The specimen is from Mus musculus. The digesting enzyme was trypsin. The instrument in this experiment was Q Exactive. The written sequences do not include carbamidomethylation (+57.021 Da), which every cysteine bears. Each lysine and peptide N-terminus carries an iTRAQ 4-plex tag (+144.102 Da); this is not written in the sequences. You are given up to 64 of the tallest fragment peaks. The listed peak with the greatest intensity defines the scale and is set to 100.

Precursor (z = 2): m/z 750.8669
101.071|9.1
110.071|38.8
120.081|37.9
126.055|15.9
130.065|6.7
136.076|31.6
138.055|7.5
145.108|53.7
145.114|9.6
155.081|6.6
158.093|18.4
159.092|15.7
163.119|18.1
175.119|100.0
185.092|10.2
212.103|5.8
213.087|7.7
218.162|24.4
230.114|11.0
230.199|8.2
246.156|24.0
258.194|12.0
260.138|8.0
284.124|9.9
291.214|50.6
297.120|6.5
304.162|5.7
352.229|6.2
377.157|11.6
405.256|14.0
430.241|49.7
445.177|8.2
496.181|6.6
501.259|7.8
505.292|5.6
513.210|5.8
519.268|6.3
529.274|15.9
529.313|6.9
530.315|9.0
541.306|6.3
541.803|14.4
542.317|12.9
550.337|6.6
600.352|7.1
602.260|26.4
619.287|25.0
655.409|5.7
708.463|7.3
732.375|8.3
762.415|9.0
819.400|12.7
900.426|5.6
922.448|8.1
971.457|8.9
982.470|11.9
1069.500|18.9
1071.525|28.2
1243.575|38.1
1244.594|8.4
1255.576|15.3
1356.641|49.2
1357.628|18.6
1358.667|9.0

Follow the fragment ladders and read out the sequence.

The 2+ precursor ion, m/z 750.8669, has neutral mass 1499.719 Da.

y fragments, read from the C-terminus, starting with one water and one proton (19.018):
y1 175.119: +156.101 = R
y2 304.162: +129.043 = E
y ion 619.287: +315.125 = a gap (could be E + W, in either order)
y ion 732.375: +113.088 = L/I
y ion 819.400: +87.025 = S
y ion 982.470: +163.070 = Y
y ion 1069.500: +87.030 = S
y ion 1255.576: +186.076 = W
Spacing between the final y ion and MH+: 245.15 = T with the terminal +144.10

With a proton (1.007) as the starting point, the b ladder from the N-terminus reads:
b1 246.156: +245.149 = T with the terminal +144.10
b3 519.268: +273.112 = a gap (could be C(+57.02) + L/I, or S + W, in either order)

What the steps support is TWSYSL(315.125 Da)ER; they leave the rest open. Read L as L or I.

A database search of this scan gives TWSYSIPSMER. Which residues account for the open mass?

315.125 Da is PSM, whose residues add up to 315.125.
Total: 1499.720 Da calculated, 1499.719 Da from the precursor.

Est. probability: 99%
Fragment annotation:
y1 175.119
y2 304.162
y5 619.287
y6 732.375
y7 819.400
y8 982.470
y9 1069.500
y10 1255.576
b1 246.156
b3 519.268
y1-NH3 158.093
y5-NH3 602.260
b3-H2O 501.259
a1 218.162
internal PSME 445.177
Imm-Y 136.076
Imm-W 159.092
intact tag 145.108